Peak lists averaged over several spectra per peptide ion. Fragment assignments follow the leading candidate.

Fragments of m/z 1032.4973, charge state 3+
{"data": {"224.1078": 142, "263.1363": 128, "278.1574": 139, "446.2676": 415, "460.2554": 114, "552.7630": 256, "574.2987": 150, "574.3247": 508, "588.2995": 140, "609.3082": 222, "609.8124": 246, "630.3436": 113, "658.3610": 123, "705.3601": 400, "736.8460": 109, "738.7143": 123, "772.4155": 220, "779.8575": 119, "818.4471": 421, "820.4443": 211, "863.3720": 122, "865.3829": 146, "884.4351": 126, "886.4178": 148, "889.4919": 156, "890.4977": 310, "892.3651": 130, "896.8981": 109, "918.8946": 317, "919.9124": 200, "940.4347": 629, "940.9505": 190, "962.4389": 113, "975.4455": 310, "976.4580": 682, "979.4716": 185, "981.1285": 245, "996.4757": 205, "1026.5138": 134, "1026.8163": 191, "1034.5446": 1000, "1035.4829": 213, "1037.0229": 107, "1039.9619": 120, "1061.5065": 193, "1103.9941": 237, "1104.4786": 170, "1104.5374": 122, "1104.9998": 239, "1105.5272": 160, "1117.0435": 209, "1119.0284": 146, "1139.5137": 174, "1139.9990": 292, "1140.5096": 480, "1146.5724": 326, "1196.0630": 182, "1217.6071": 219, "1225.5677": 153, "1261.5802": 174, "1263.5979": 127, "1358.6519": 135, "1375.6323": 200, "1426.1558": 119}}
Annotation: y4 at 446.2676, b10(2+) at 552.7630, y5 at 574.3247, b11(2+) at 609.3082, b11(2+) iso1 at 609.8124, y11(2+) at 630.3436, y6 at 705.3601, y7 at 818.4471, b8 at 863.3720, y8 at 889.4919, b17(2+) at 918.8946, b18(2+) at 975.4455, b9 at 976.4580, y18(2+) at 996.4757, precursor-H2O(3+) at 1026.5138, precursor-NH3(3+) at 1026.8163, b20(2+) at 1103.9941, b20(2+) iso1 at 1104.4786, b10 at 1104.5374, b10 iso1 at 1105.5272, y20(2+) at 1117.0435, b21(2+) at 1139.5137, b21(2+) iso1 at 1139.9990, b21(2+) iso2 at 1140.5096, y10 at 1146.5724, b22(2+) at 1196.0630, b11 at 1217.6071, b23(2+) at 1261.5802
Top hit: GVPEHDEVIQIN(+0.98)GSC(+57.02)EAIQEALMQVTAR - 0.90
Theoretical neutral mass: 3094.4699 Da; Intensity explained: 52%; Order not fixed by the main ion series: G1-V8, N12-A17, Q19-E20, V25-R28

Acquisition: Derived from Zea mays. The peptide ions were fragmented by CID.